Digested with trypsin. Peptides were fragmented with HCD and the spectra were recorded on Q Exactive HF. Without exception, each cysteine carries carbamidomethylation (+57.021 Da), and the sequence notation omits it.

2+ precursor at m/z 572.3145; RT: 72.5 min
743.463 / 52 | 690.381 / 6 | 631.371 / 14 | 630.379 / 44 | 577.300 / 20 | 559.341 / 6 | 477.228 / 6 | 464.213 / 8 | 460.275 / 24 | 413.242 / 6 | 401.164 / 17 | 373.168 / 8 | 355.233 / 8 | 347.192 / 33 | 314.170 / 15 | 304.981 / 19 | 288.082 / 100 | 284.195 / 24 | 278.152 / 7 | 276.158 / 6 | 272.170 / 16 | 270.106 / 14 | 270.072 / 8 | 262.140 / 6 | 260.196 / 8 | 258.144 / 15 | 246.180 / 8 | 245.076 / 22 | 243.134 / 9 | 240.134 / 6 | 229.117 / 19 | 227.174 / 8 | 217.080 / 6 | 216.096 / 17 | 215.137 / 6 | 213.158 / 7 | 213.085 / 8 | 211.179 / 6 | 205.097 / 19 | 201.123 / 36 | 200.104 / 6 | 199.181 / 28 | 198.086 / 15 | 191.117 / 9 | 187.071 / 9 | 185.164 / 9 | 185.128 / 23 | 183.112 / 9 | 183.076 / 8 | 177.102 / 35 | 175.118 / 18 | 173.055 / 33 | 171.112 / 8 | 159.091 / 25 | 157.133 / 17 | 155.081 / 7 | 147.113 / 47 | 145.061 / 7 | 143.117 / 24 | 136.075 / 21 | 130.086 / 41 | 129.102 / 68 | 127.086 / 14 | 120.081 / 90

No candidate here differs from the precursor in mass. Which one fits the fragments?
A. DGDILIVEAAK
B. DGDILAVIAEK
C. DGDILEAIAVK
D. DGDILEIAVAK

Candidate B.

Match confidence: 0.99
Fragment annotation: 129.102: y1-H2O, 130.086: y1-NH3, 145.061: a2, 147.113: y1, 173.055: b2, 258.144: y2-H2O, 270.072: b3-H2O, 276.158: y2, 284.195: internal LAV, 288.082: b3, 314.170: internal IAE, 347.192: y3, 355.233: internal AVIA, 373.168: a4, 401.164: b4, 460.275: y4, 559.341: y5, 630.379: y6, 743.463: y7